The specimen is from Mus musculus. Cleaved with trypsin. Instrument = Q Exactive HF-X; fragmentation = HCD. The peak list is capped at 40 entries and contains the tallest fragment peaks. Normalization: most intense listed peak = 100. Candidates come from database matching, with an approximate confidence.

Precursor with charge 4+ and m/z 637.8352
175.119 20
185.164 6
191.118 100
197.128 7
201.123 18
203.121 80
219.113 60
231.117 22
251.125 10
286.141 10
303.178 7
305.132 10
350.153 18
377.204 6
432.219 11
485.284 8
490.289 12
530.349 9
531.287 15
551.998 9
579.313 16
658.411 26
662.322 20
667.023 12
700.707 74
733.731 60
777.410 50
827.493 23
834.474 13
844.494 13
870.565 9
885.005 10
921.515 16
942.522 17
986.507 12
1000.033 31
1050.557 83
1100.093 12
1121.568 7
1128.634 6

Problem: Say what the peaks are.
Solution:
191.118 a2
201.123 int(VT)
203.121 int(MV-CO)
219.113 b2
231.117 int(MV)
350.153 b3
551.998 y13^3
667.023 y16^3
700.707 y17^3
733.731 y18^3
777.410 y19^3
827.493 y13^2
885.005 y14^2
942.522 y15^2
1000.033 y16^2
1050.557 y17^2
1100.093 y18^2
1128.634 y9

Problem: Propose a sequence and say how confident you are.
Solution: AFMVTDDDIRKQEELVQQVRK
How sure: 0.99

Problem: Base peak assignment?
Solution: The m/z 191.118 peak is a2, meaning the first 2 residues (AF), charge 1+, minus CO.

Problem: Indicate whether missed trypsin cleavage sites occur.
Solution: It contains 3, located after R10, K11 and R20.

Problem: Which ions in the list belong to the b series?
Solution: b2 and b3.